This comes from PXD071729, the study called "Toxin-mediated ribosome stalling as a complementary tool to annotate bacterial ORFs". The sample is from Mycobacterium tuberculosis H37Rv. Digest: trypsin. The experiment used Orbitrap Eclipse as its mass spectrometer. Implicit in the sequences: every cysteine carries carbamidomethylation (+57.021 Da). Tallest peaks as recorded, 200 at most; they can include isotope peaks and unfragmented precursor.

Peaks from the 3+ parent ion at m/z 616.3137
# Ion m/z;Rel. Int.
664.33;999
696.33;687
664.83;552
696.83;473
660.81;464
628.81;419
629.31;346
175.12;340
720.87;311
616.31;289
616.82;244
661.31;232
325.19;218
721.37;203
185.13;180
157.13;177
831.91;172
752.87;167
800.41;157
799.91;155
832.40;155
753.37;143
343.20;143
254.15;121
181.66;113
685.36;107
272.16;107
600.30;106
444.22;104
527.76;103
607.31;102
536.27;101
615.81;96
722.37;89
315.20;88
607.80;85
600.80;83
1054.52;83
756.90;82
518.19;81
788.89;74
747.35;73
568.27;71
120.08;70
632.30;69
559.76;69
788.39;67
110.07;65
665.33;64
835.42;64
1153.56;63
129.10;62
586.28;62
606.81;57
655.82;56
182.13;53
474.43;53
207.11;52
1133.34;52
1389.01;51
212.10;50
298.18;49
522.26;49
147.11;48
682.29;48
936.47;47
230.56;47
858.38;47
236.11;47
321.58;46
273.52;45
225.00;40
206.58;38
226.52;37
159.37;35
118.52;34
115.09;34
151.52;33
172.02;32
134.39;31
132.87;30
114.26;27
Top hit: LASAIAGGAPM[Oxidation]YQRPGDR, probability 0.99
Molecular formula: C78H127N25O25S | Error: +2.0 ppm | Matched intensity: 74% | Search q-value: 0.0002 | Neutral mass: 1845.919 Da
Ion assignments: a2 = 157.13, y1 = 175.12, b2 = 185.13, b3-H2O = 254.15, b3 = 272.16, a4 = 315.20, b4-H2O = 325.19, b4 = 343.20, y4 = 444.22, y9-CH4SO 2+ = 536.27, y9-NH3 2+ = 559.76, y9 2+ = 568.27, y11-CH4SO 2+ = 600.30, y11-CH4SO 2+ isotope = 600.80, p 3+ = 616.31, y12-CH4SO 2+ = 628.81, y12-CH4SO 2+ isotope = 629.31, y11 2+ = 632.30, y12 2+ = 660.81, y12 2+ isotope = 661.31, y13-CH4SO 2+ = 664.33, y13-CH4SO 2+ isotope = 664.83, y13-CH4SO 2+ 2nd isotope = 665.33, y13 2+ = 696.33, y13 2+ isotope = 696.83, y14-CH4SO 2+ = 720.87, y14-CH4SO 2+ isotope = 721.37, y14 2+ = 752.87, y14 2+ isotope = 753.37, y15 2+ = 788.39, y15 2+ isotope = 788.89, y16-CH4SO 2+ = 799.91, y16-CH4SO 2+ isotope = 800.41, y16 2+ = 831.91, y16 2+ isotope = 832.40